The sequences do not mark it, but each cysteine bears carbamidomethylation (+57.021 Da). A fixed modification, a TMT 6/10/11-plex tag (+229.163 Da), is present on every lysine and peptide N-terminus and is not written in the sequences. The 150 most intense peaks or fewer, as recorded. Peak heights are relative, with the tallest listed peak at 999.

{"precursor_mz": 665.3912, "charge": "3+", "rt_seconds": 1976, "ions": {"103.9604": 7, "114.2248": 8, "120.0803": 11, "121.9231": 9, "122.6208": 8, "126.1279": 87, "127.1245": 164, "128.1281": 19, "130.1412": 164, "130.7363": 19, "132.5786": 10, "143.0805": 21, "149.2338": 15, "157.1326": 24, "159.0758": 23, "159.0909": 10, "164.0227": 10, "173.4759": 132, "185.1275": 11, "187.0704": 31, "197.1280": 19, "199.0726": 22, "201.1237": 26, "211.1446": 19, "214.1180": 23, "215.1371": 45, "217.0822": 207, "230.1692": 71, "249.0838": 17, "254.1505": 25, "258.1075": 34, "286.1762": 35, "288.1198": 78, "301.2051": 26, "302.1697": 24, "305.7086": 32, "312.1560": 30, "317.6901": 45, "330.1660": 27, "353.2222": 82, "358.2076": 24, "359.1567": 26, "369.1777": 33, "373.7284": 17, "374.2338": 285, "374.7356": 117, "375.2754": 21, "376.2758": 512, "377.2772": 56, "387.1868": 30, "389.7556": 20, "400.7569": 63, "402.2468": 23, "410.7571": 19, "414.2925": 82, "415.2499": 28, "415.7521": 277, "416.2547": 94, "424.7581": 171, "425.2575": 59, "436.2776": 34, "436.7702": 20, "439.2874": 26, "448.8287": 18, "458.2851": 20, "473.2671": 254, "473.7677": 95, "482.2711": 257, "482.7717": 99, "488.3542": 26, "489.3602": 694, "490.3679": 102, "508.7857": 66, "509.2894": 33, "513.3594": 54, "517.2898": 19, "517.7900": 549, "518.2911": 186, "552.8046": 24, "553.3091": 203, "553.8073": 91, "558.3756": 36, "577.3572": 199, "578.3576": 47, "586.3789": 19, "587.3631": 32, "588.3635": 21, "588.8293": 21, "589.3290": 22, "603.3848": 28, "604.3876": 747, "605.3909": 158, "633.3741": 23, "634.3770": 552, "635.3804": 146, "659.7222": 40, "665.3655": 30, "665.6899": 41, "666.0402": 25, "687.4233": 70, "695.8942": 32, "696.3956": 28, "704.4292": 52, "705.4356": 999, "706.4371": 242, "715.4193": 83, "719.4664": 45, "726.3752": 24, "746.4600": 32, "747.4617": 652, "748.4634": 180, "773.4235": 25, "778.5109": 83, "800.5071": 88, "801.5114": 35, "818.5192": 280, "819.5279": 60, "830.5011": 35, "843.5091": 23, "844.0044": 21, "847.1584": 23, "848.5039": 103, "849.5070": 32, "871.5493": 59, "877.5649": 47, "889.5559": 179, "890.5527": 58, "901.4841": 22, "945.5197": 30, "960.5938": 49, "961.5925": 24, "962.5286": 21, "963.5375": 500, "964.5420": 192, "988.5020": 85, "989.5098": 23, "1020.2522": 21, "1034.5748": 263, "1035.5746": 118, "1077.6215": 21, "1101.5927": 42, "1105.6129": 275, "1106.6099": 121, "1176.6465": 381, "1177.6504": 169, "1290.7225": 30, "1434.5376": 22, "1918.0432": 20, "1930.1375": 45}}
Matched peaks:
* 126.1279 = reporter ion
* 127.1245 = reporter ion
* 128.1281 = reporter ion
* 130.1412 = reporter ion
* 143.0805 = internal AA
* 157.1326 = internal AL-CO
* 159.0758 = internal DA-CO
* 185.1275 = internal AL
* 187.0704 = internal DA
* 197.1280 = internal LT-H2O
* 199.0726 = internal TD-H2O
* 214.1180 = internal AAA
* 215.1371 = internal LT
* 217.0822 = internal TD
* 230.1692 = whole tag
* 258.1075 = internal DAA
* 286.1762 = internal ALT
* 288.1198 = internal TDA
* 301.2051 = b1
* 312.1560 = internal LTD-H2O
* 330.1660 = internal LTD
* 353.2222 = y4^2
* 359.1567 = internal TDAA
* 376.2758 = y1
* 377.2772 = y1 isotope
* 387.1868 = internal GLTD
* 400.7569 = y5-H2O^2
* 414.2925 = b2
* 436.2776 = y6-H2O^2
* 436.7702 = y6-NH3^2
* 489.3602 = y2
* 490.3679 = y2 isotope
* 577.3572 = b3
* 578.3576 = b3 isotope
* 586.3789 = y3-H2O
* 587.3631 = y3-NH3
* 588.3635 = y3-NH3 isotope
* 604.3876 = y3
* 605.3909 = y3 isotope
* 634.3770 = b4
* 635.3804 = b4 isotope
* 659.7222 = prec-NH3^3
* 687.4233 = y4-H2O
* 705.4356 = y4
* 706.4371 = y4 isotope
* 719.4664 = a5
* 747.4617 = b5
* 748.4634 = b5 isotope
* 800.5071 = y5-H2O
* 801.5114 = y5-H2O isotope
* 818.5192 = y5
* 819.5279 = y5 isotope
* 830.5011 = b6-H2O
* 848.5039 = b6
* 849.5070 = b6 isotope
* 871.5493 = y6-H2O
* 889.5559 = y6
* 890.5527 = y6 isotope
* 945.5197 = b7-H2O
* 960.5938 = y7
* 961.5925 = y7 isotope
* 963.5375 = b7
* 964.5420 = b7 isotope
* 1034.5748 = b8
* 1035.5746 = b8 isotope
* 1077.6215 = a9
* 1105.6129 = b9
* 1106.6099 = b9 isotope
* 1176.6465 = b10
* 1177.6504 = b10 isotope
Suggested sequence: ALYGLTDAAALTDLK
Reliability: 0.99
Chemical formula: C85[13C]8H154N18[15N]2O27 | Theoretical neutral mass: 1993.1501 Da | Precursor error: +0.8 ppm | Explained intensity: 68% | Backbone bonds with an ion: 14 of 14 | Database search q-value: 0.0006 | Source protein: Flagellar associated protein (CHLRE_02g081050v5, A0A2K3E0J7) | Residues: 358-372 | Neutral mass: 1993.152 Da | Residues whose order the peaks leave open: none

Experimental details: The sample was taken from Chlamydomonas reinhardtii. Cells grown in TAP or nitrogen-free TAP under continuous light at 25 °C; extracellular vesicles isolated from culture medium and proteins analysed by LC-MS/MS on an Orbitrap Fusion. Conditions of this sample: material: extracellular vesicles from culture medium. The digest was prepared with trypsin. Instrument and fragmentation method: Orbitrap Fusion, HCD.